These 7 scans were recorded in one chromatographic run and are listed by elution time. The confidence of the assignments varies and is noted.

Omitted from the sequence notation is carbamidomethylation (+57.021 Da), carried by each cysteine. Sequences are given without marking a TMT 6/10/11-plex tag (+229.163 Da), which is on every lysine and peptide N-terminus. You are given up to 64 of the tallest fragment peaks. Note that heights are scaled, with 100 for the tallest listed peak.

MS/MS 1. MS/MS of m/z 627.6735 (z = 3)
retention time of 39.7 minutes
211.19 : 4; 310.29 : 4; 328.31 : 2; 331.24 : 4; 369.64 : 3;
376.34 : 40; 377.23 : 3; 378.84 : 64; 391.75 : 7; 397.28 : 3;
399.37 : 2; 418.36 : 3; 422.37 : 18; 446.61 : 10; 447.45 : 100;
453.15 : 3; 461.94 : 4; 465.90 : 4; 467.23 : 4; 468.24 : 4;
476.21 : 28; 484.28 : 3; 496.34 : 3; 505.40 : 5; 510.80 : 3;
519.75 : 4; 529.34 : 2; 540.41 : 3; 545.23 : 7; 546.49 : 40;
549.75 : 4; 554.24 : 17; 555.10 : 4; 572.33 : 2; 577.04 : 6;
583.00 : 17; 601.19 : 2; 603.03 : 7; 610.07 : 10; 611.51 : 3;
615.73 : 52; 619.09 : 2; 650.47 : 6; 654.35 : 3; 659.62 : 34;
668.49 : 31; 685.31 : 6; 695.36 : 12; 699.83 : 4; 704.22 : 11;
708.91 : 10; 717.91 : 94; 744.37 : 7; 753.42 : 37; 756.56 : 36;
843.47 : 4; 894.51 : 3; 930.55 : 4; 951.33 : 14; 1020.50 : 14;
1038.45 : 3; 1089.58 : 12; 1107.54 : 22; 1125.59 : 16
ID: TPTSS(+79.97)PASSPLVAK
Confidence in the match: 60%
Close rivals: TPTS(+79.97)SPASSPLVAK (prob. 30%)
Neutral mass: 1879.999 Da
Explained peaks (best match):
211.19 : 4 [n/a]; 310.29 : 4 [n/a]; 328.31 : 2 [n/a]; 331.24 : 4 [b1+]; 369.64 : 3 [n/a];
376.34 : 40 [y1+]; 377.23 : 3 [y1+ 13C]; 378.84 : 64 [y5++]; 391.75 : 7 [n/a]; 397.28 : 3 [n/a];
399.37 : 2 [n/a]; 418.36 : 3 [n/a]; 422.37 : 18 [y6++]; 446.61 : 10 [n/a]; 447.45 : 100 [y2+];
453.15 : 3 [n/a]; 461.94 : 4 [n/a]; 465.90 : 4 [y7++]; 467.23 : 4 [n/a]; 468.24 : 4 [n/a];
476.21 : 28 [b7++]; 484.28 : 3 [n/a]; 496.34 : 3 [n/a]; 505.40 : 5 [n/a]; 510.80 : 3 [b8-H2O++];
519.75 : 4 [n/a]; 529.34 : 2 [b3+]; 540.41 : 3 [n/a]; 545.23 : 7 [n/a]; 546.49 : 40 [y3+];
549.75 : 4 [n/a]; 554.24 : 17 [b9-H2O++]; 555.10 : 4 [n/a]; 572.33 : 2 [n/a]; 577.04 : 6 [n/a];
583.00 : 17 [n/a]; 601.19 : 2 [n/a]; 603.03 : 7 [n/a]; 610.07 : 10 [n/a]; 611.51 : 3 [n/a];
615.73 : 52 [n/a]; 619.09 : 2 [n/a]; 650.47 : 6 [n/a]; 654.35 : 3 [n/a]; 659.62 : 34 [y4+];
668.49 : 31 [b11++]; 685.31 : 6 [n/a]; 695.36 : 12 [n/a]; 699.83 : 4 [n/a]; 704.22 : 11 [b13-H3PO4++];
708.91 : 10 [b12-H2O++]; 717.91 : 94 [b12++]; 744.37 : 7 [n/a]; 753.42 : 37 [b13++]; 756.56 : 36 [y5+];
843.47 : 4 [n/a]; 894.51 : 3 [n/a]; 930.55 : 4 [n/a]; 951.33 : 14 [n/a]; 1020.50 : 14 [b8-H2O+];
1038.45 : 3 [b8+]; 1089.58 : 12 [n/a]; 1107.54 : 22 [b9-H2O+]; 1125.59 : 16 [b9+]

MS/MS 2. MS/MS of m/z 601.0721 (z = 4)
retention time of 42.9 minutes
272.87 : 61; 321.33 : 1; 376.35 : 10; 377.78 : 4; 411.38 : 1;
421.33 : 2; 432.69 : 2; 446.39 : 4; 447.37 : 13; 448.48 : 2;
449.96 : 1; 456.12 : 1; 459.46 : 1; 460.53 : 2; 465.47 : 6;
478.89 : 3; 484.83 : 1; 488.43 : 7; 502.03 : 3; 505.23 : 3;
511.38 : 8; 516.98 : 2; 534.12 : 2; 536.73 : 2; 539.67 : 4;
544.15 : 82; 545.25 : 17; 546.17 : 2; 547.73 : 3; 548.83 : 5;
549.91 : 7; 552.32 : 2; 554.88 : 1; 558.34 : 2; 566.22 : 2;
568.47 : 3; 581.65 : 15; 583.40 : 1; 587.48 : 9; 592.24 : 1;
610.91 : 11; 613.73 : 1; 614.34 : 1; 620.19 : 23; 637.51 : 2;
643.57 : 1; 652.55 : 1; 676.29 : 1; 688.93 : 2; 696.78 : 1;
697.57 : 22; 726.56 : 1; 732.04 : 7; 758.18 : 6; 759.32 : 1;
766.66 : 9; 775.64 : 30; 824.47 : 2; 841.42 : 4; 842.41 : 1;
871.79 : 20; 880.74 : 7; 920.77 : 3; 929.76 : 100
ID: TLNAET(+79.97)PKSS(+79.97)PLPAK
Confidence in the match: 75%
Close rivals: TLNAET(+79.97)PKS(+79.97)SPLPAK (prob. 15%)
Neutral mass: 2400.259 Da
Explained peaks (best match):
272.87 : 61 [y3++]; 321.33 : 1 [n/a]; 376.35 : 10 [y1+]; 377.78 : 4 [y5++]; 411.38 : 1 [n/a];
421.33 : 2 [n/a]; 432.69 : 2 [n/a]; 446.39 : 4 [n/a]; 447.37 : 13 [y2+]; 448.48 : 2 [y2+ 13C];
449.96 : 1 [n/a]; 456.12 : 1 [n/a]; 459.46 : 1 [n/a]; 460.53 : 2 [n/a]; 465.47 : 6 [n/a];
478.89 : 3 [n/a]; 484.83 : 1 [n/a]; 488.43 : 7 [n/a]; 502.03 : 3 [n/a]; 505.23 : 3 [n/a];
511.38 : 8 [n/a]; 516.98 : 2 [n/a]; 534.12 : 2 [n/a]; 536.73 : 2 [n/a]; 539.67 : 4 [n/a];
544.15 : 82 [y3+]; 545.25 : 17 [y3+ 13C]; 546.17 : 2 [n/a]; 547.73 : 3 [n/a]; 548.83 : 5 [n/a];
549.91 : 7 [n/a]; 552.32 : 2 [n/a]; 554.88 : 1 [n/a]; 558.34 : 2 [b3+]; 566.22 : 2 [n/a];
568.47 : 3 [n/a]; 581.65 : 15 [n/a]; 583.40 : 1 [n/a]; 587.48 : 9 [n/a]; 592.24 : 1 [n/a];
610.91 : 11 [n/a]; 613.73 : 1 [n/a]; 614.34 : 1 [n/a]; 620.19 : 23 [n/a]; 637.51 : 2 [n/a];
643.57 : 1 [n/a]; 652.55 : 1 [n/a]; 676.29 : 1 [n/a]; 688.93 : 2 [n/a]; 696.78 : 1 [n/a];
697.57 : 22 [b8++]; 726.56 : 1 [n/a]; 732.04 : 7 [n/a]; 758.18 : 6 [b5+]; 759.32 : 1 [b5+ 13C];
766.66 : 9 [n/a]; 775.64 : 30 [b10-H3PO4++]; 824.47 : 2 [n/a]; 841.42 : 4 [b6-H3PO4+]; 842.41 : 1 [b6-H3PO4+ 13C];
871.79 : 20 [n/a]; 880.74 : 7 [b12-H3PO4++]; 920.77 : 3 [n/a]; 929.76 : 100 [b12++]

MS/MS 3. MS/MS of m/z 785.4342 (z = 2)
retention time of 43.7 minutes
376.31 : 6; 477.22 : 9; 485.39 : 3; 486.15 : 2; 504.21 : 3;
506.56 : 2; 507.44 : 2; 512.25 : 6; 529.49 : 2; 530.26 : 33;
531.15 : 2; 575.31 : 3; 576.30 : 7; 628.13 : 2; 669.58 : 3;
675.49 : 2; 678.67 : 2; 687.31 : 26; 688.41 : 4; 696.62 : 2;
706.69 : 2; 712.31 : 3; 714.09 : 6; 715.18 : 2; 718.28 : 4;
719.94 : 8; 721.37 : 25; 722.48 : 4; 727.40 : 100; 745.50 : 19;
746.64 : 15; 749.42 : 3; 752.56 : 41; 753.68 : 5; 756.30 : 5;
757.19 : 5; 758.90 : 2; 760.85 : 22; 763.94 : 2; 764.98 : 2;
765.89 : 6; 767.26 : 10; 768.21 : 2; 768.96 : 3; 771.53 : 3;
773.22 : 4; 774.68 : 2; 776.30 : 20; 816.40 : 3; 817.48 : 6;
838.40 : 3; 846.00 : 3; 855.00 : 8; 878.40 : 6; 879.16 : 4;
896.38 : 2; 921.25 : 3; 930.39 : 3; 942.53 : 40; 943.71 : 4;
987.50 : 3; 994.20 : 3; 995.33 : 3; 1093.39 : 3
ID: SGSS(+79.97)PLGVVTK
Confidence in the match: 80%
Close rivals: S(+79.97)GSSPLGVVTK (prob. 10%); SGS(+79.97)SPLGVVTK (prob. 10%)
Neutral mass: 1568.854 Da
Explained peaks (best match):
376.31 : 6 [y1+]; 477.22 : 9 [y2+]; 485.39 : 3 [n/a]; 486.15 : 2 [n/a]; 504.21 : 3 [n/a];
506.56 : 2 [n/a]; 507.44 : 2 [n/a]; 512.25 : 6 [n/a]; 529.49 : 2 [n/a]; 530.26 : 33 [b4-H3PO4+];
531.15 : 2 [b4-H3PO4+ 13C]; 575.31 : 3 [n/a]; 576.30 : 7 [y3+]; 628.13 : 2 [b4+]; 669.58 : 3 [n/a];
675.49 : 2 [y4+]; 678.67 : 2 [n/a]; 687.31 : 26 [n/a]; 688.41 : 4 [n/a]; 696.62 : 2 [n/a];
706.69 : 2 [n/a]; 712.31 : 3 [n/a]; 714.09 : 6 [n/a]; 715.18 : 2 [n/a]; 718.28 : 4 [n/a];
719.94 : 8 [n/a]; 721.37 : 25 [n/a]; 722.48 : 4 [n/a]; 727.40 : 100 [n/a]; 745.50 : 19 [n/a];
746.64 : 15 [n/a]; 749.42 : 3 [n/a]; 752.56 : 41 [n/a]; 753.68 : 5 [n/a]; 756.30 : 5 [n/a];
757.19 : 5 [n/a]; 758.90 : 2 [n/a]; 760.85 : 22 [n/a]; 763.94 : 2 [n/a]; 764.98 : 2 [n/a];
765.89 : 6 [n/a]; 767.26 : 10 [n/a]; 768.21 : 2 [n/a]; 768.96 : 3 [n/a]; 771.53 : 3 [n/a];
773.22 : 4 [n/a]; 774.68 : 2 [n/a]; 776.30 : 20 [precursor-H2O++]; 816.40 : 3 [n/a]; 817.48 : 6 [n/a];
838.40 : 3 [b6+]; 846.00 : 3 [n/a]; 855.00 : 8 [n/a]; 878.40 : 6 [n/a]; 879.16 : 4 [n/a];
896.38 : 2 [b8-H3PO4+]; 921.25 : 3 [n/a]; 930.39 : 3 [n/a]; 942.53 : 40 [y7+]; 943.71 : 4 [y7+ 13C];
987.50 : 3 [n/a]; 994.20 : 3 [n/a]; 995.33 : 3 [n/a]; 1093.39 : 3 [b9+]

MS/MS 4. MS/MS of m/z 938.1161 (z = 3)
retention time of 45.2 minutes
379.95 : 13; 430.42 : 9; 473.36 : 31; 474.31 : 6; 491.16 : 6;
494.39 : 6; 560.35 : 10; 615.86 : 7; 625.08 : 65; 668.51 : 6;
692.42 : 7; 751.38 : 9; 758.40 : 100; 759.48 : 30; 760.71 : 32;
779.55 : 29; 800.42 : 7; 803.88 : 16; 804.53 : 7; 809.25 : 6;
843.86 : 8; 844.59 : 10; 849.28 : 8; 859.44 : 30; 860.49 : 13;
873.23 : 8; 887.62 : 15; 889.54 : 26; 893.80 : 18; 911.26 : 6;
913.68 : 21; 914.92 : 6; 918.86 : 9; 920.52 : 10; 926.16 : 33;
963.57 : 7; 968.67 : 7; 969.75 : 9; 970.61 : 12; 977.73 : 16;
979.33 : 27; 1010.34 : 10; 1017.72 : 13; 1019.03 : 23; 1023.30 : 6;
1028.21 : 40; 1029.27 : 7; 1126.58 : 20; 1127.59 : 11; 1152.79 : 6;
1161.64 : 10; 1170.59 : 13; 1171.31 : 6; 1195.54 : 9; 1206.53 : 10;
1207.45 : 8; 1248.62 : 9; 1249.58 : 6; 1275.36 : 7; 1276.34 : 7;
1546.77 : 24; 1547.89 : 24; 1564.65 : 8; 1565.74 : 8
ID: YTPTSPSYS(+79.97)PSSPEYTPTSPK
Confidence in the match: 60%
Close rivals: YTPTSPSYSPSS(+79.97)PEYTPTSPK (prob. 10%); YTPTSPSYSPS(+79.97)SPEYTPTSPK (prob. 10%); YTPTSPSY(+79.97)SPSSPEYTPTSPK (prob. 5%)
Neutral mass: 2811.326 Da
Explained peaks (best match):
379.95 : 13 [y5++]; 430.42 : 9 [y6++]; 473.36 : 31 [y2+]; 474.31 : 6 [y2+ 13C]; 491.16 : 6 [n/a];
494.39 : 6 [b2+]; 560.35 : 10 [y3+]; 615.86 : 7 [n/a]; 625.08 : 65 [y9++]; 668.51 : 6 [y10++];
692.42 : 7 [b4+]; 751.38 : 9 [y12-H2O++ or a5+]; 758.40 : 100 [y5+]; 759.48 : 30 [y5+ 13C]; 760.71 : 32 [y12++];
779.55 : 29 [b5+]; 800.42 : 7 [n/a]; 803.88 : 16 [n/a]; 804.53 : 7 [n/a]; 809.25 : 6 [n/a];
843.86 : 8 [y13++]; 844.59 : 10 [n/a]; 849.28 : 8 [n/a]; 859.44 : 30 [y6+]; 860.49 : 13 [y6+ 13C];
873.23 : 8 [n/a]; 887.62 : 15 [n/a]; 889.54 : 26 [n/a]; 893.80 : 18 [n/a]; 911.26 : 6 [n/a];
913.68 : 21 [n/a]; 914.92 : 6 [n/a]; 918.86 : 9 [n/a]; 920.52 : 10 [n/a]; 926.16 : 33 [n/a];
963.57 : 7 [b7+]; 968.67 : 7 [n/a]; 969.75 : 9 [n/a]; 970.61 : 12 [n/a]; 977.73 : 16 [b15++];
979.33 : 27 [b16-H3PO4++]; 1010.34 : 10 [n/a]; 1017.72 : 13 [y16++]; 1019.03 : 23 [b16-H2O++]; 1023.30 : 6 [n/a];
1028.21 : 40 [b16++]; 1029.27 : 7 [n/a]; 1126.58 : 20 [b8+]; 1127.59 : 11 [b8+ 13C]; 1152.79 : 6 [n/a];
1161.64 : 10 [b19-H2O++ or y20-H3PO4++]; 1170.59 : 13 [n/a]; 1171.31 : 6 [n/a]; 1195.54 : 9 [b9-H3PO4+]; 1206.53 : 10 [n/a];
1207.45 : 8 [n/a]; 1248.62 : 9 [y9+]; 1249.58 : 6 [y9+ 13C]; 1275.36 : 7 [n/a]; 1276.34 : 7 [n/a];
1546.77 : 24 [b12-H2O+]; 1547.89 : 24 [b12-H2O+ 13C]; 1564.65 : 8 [b12+]; 1565.74 : 8 [b12+ 13C]

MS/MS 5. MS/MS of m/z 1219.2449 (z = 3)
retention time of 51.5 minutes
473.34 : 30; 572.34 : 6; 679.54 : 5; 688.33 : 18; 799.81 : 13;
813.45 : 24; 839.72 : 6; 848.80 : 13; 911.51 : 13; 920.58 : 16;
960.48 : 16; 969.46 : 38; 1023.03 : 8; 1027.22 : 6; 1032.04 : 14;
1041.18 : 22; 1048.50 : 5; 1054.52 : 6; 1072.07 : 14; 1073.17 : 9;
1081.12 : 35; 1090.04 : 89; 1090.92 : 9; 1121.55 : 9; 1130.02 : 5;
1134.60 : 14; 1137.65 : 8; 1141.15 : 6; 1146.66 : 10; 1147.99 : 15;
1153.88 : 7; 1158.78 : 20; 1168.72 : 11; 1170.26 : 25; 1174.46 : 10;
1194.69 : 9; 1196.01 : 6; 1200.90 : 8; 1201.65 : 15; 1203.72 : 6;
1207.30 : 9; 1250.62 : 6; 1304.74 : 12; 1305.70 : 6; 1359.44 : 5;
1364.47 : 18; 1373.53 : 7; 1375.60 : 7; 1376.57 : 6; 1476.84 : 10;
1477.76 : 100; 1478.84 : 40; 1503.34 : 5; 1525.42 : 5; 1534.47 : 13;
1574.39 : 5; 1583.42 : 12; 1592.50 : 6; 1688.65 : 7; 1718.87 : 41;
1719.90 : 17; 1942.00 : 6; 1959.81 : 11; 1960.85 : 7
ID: TNLTSQSSTTNLPGSPGSPGS(+79.97)PGSPGS(+79.97)PGSVPK
Confidence in the match: 70%
Close rivals: TNLTSQSSTTNLPGSPGSPGS(+79.97)PGS(+79.97)PGSPGSVPK (prob. 15%)
Neutral mass: 3654.713 Da
Explained peaks (best match):
473.34 : 30 [y2+]; 572.34 : 6 [y3+]; 679.54 : 5 [n/a]; 688.33 : 18 [y12++]; 799.81 : 13 [n/a];
813.45 : 24 [y6+]; 839.72 : 6 [n/a]; 848.80 : 13 [y15++]; 911.51 : 13 [n/a]; 920.58 : 16 [y18-H3PO4++];
960.48 : 16 [y18-H2O++]; 969.46 : 38 [y18++]; 1023.03 : 8 [n/a]; 1027.22 : 6 [n/a]; 1032.04 : 14 [n/a];
1041.18 : 22 [y21-H3PO4++]; 1048.50 : 5 [b8+]; 1054.52 : 6 [n/a]; 1072.07 : 14 [n/a]; 1073.17 : 9 [n/a];
1081.12 : 35 [y21-H2O++]; 1090.04 : 89 [y21++]; 1090.92 : 9 [n/a]; 1121.55 : 9 [a9+]; 1130.02 : 5 [n/a];
1134.60 : 14 [y9+]; 1137.65 : 8 [y22-H2O++]; 1141.15 : 6 [n/a]; 1146.66 : 10 [y22++]; 1147.99 : 15 [n/a];
1153.88 : 7 [n/a]; 1158.78 : 20 [n/a]; 1168.72 : 11 [n/a]; 1170.26 : 25 [n/a]; 1174.46 : 10 [n/a];
1194.69 : 9 [y23-H2O++]; 1196.01 : 6 [n/a]; 1200.90 : 8 [n/a]; 1201.65 : 15 [n/a]; 1203.72 : 6 [n/a];
1207.30 : 9 [n/a]; 1250.62 : 6 [b10+]; 1304.74 : 12 [y25++]; 1305.70 : 6 [n/a]; 1359.44 : 5 [n/a];
1364.47 : 18 [n/a]; 1373.53 : 7 [n/a]; 1375.60 : 7 [y12+]; 1376.57 : 6 [y12+ 13C]; 1476.84 : 10 [n/a];
1477.76 : 100 [b12+]; 1478.84 : 40 [b12+ 13C]; 1503.34 : 5 [n/a]; 1525.42 : 5 [n/a]; 1534.47 : 13 [n/a];
1574.39 : 5 [n/a]; 1583.42 : 12 [b31-H2O++]; 1592.50 : 6 [n/a]; 1688.65 : 7 [n/a]; 1718.87 : 41 [b15+];
1719.90 : 17 [b15+ 13C]; 1942.00 : 6 [b18-H2O+]; 1959.81 : 11 [n/a]; 1960.85 : 7 [n/a]

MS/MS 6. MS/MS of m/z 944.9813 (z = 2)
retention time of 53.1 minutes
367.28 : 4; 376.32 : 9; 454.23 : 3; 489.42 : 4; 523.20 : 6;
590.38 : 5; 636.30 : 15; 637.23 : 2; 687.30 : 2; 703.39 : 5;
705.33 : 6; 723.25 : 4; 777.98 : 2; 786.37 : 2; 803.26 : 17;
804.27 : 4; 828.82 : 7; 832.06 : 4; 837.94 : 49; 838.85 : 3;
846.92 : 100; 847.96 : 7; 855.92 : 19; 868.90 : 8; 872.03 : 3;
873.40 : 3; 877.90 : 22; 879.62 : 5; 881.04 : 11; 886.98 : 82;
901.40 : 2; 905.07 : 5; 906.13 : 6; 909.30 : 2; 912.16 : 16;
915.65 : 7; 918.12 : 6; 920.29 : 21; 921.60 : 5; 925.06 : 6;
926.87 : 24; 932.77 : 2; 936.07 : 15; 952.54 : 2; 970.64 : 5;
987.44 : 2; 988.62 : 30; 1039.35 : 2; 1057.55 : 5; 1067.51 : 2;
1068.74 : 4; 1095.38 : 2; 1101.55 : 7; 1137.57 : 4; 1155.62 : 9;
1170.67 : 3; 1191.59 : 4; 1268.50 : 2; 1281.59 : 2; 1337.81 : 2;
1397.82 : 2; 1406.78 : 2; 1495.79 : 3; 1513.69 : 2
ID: HSS(+79.97)IS(+79.97)PSTLTLK
Confidence in the match: 85%
Close rivals: HSS(+79.97)ISPS(+79.97)TLTLK (prob. 10%)
Calculated monoisotopic mass: 1887.9514 Da; Neutral mass: 1887.948 Da
Explained peaks (best match):
367.28 : 4 [b1+]; 376.32 : 9 [y1+]; 454.23 : 3 [b2+]; 489.42 : 4 [y2+]; 523.20 : 6 [b3-H3PO4+];
590.38 : 5 [y3+]; 636.30 : 15 [b4-H3PO4+]; 637.23 : 2 [b4-H3PO4+ 13C]; 687.30 : 2 [n/a]; 703.39 : 5 [y4+];
705.33 : 6 [n/a]; 723.25 : 4 [n/a]; 777.98 : 2 [n/a]; 786.37 : 2 [n/a]; 803.26 : 17 [b5-H3PO4+];
804.27 : 4 [b5-H3PO4+ 13C]; 828.82 : 7 [n/a]; 832.06 : 4 [n/a]; 837.94 : 49 [n/a]; 838.85 : 3 [n/a];
846.92 : 100 [n/a]; 847.96 : 7 [n/a]; 855.92 : 19 [n/a]; 868.90 : 8 [n/a]; 872.03 : 3 [n/a];
873.40 : 3 [n/a]; 877.90 : 22 [n/a]; 879.62 : 5 [n/a]; 881.04 : 11 [n/a]; 886.98 : 82 [n/a];
901.40 : 2 [b5+]; 905.07 : 5 [n/a]; 906.13 : 6 [n/a]; 909.30 : 2 [n/a]; 912.16 : 16 [n/a];
915.65 : 7 [n/a]; 918.12 : 6 [n/a]; 920.29 : 21 [n/a]; 921.60 : 5 [n/a]; 925.06 : 6 [n/a];
926.87 : 24 [n/a]; 932.77 : 2 [n/a]; 936.07 : 15 [precursor-H2O++]; 952.54 : 2 [n/a]; 970.64 : 5 [y7-H2O+];
987.44 : 2 [b7-H3PO4+]; 988.62 : 30 [y7+]; 1039.35 : 2 [n/a]; 1057.55 : 5 [y8-H3PO4+]; 1067.51 : 2 [b7-H2O+];
1068.74 : 4 [n/a]; 1095.38 : 2 [n/a]; 1101.55 : 7 [n/a]; 1137.57 : 4 [y8-H2O+]; 1155.62 : 9 [y8+];
1170.67 : 3 [y9-H3PO4+]; 1191.59 : 4 [n/a]; 1268.50 : 2 [n/a]; 1281.59 : 2 [b9-H2O+]; 1337.81 : 2 [y10-H3PO4+];
1397.82 : 2 [n/a]; 1406.78 : 2 [n/a]; 1495.79 : 3 [b11-H2O+]; 1513.69 : 2 [b11+]

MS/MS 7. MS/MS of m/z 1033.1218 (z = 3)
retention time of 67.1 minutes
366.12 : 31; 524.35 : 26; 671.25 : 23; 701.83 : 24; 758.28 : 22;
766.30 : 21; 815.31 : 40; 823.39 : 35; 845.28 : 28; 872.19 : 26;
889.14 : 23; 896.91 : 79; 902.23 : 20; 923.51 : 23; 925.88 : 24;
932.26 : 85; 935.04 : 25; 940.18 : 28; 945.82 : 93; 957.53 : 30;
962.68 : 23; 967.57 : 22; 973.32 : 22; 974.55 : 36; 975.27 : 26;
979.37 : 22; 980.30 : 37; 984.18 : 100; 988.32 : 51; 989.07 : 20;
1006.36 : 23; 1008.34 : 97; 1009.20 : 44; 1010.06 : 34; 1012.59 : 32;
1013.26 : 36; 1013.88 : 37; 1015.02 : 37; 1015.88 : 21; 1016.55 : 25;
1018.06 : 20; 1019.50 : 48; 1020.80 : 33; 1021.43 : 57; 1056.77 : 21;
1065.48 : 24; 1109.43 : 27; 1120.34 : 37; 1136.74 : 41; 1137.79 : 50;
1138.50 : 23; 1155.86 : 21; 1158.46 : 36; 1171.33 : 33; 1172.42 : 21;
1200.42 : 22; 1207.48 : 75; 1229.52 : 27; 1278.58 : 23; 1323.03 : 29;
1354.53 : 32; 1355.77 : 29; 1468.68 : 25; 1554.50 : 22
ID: SHTVTTTASS(+79.97)FAENFSTSSSSFAYDR
Confidence in the match: 45%
Close rivals: SHTVTTTAS(+79.97)SFAENFSTSSSSFAYDR (prob. 30%); S(+79.97)HTVTTTASSFAENFSTSSSSFAYDR (prob. 10%)
Neutral mass: 3096.344 Da
Explained peaks (best match):
366.12 : 31 [n/a]; 524.35 : 26 [y4+]; 671.25 : 23 [y5+]; 701.83 : 24 [b12-H3PO4++]; 758.28 : 22 [y6+];
766.30 : 21 [b13-H3PO4++]; 815.31 : 40 [b13++]; 823.39 : 35 [b14-H3PO4++]; 845.28 : 28 [y7+]; 872.19 : 26 [b14++];
889.14 : 23 [n/a]; 896.91 : 79 [b15-H3PO4++]; 902.23 : 20 [n/a]; 923.51 : 23 [n/a]; 925.88 : 24 [n/a];
932.26 : 85 [y8+]; 935.04 : 25 [n/a]; 940.18 : 28 [n/a]; 945.82 : 93 [b15++]; 957.53 : 30 [b7+];
962.68 : 23 [n/a]; 967.57 : 22 [n/a]; 973.32 : 22 [n/a]; 974.55 : 36 [n/a]; 975.27 : 26 [n/a];
979.37 : 22 [n/a]; 980.30 : 37 [n/a]; 984.18 : 100 [n/a]; 988.32 : 51 [n/a]; 989.07 : 20 [n/a];
1006.36 : 23 [n/a]; 1008.34 : 97 [n/a]; 1009.20 : 44 [n/a]; 1010.06 : 34 [n/a]; 1012.59 : 32 [n/a];
1013.26 : 36 [n/a]; 1013.88 : 37 [n/a]; 1015.02 : 37 [n/a]; 1015.88 : 21 [n/a]; 1016.55 : 25 [n/a];
1018.06 : 20 [n/a]; 1019.50 : 48 [y9+]; 1020.80 : 33 [n/a]; 1021.43 : 57 [n/a]; 1056.77 : 21 [n/a];
1065.48 : 24 [n/a]; 1109.43 : 27 [n/a]; 1120.34 : 37 [y10+]; 1136.74 : 41 [n/a]; 1137.79 : 50 [n/a];
1138.50 : 23 [n/a]; 1155.86 : 21 [n/a]; 1158.46 : 36 [n/a]; 1171.33 : 33 [n/a]; 1172.42 : 21 [n/a];
1200.42 : 22 [n/a]; 1207.48 : 75 [y11+]; 1229.52 : 27 [n/a]; 1278.58 : 23 [b22-H2O++]; 1323.03 : 29 [b23++ or y24++];
1354.53 : 32 [y12+]; 1355.77 : 29 [n/a]; 1468.68 : 25 [y13+]; 1554.50 : 22 [n/a]

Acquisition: Organism: Homo sapiens. The sample: strain: HEK293T; material: cells; extract: phosphopeptide enrichment (Fe-NTA); fraction: 6. Enzyme: trypsin. The instrument in this experiment was Orbitrap Fusion Lumos; ions were fragmented by CID. Low-resolution MS/MS; allow 0.5 m/z on fragment masses.